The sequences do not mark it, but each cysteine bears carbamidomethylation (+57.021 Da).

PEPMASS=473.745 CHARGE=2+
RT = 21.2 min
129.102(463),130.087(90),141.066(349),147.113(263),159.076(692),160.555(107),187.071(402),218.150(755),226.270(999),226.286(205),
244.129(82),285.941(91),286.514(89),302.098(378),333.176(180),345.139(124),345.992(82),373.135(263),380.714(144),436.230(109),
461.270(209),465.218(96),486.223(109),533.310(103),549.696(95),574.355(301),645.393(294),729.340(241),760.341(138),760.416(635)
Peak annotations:
147.113 y(1)
218.150 y(2)
461.270 y(5)
574.355 y(6)
373.135 b(3)
486.223 b(4)
729.340 b(7)
129.102 y(1)-H2O
130.087 y(1)-NH3
345.139 a(3)
244.129 internal AAT
Top candidate: DQEIAATAK
Conf.: more likely than not, 70%
Competing matches: ADDEQLKK, less likely, 5%; something unlisted, less likely, 25%
Another sequence also explains some of the peaks.
Neutral mass: 945.475 Da

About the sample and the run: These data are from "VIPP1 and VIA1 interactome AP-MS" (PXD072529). Species in the dataset: Synechocystis sp. PCC 6803 and Chlamydomonas reinhardtii. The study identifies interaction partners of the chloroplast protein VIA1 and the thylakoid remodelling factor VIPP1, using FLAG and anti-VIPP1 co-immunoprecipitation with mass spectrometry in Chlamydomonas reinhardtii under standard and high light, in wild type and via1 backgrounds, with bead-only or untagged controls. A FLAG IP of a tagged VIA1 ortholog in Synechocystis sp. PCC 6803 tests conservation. Sample details: extract: co-immunoprecipitation eluate, in-gel trypsin digest. Peptides were produced with trypsin as the protease. Precursors were fragmented using HCD.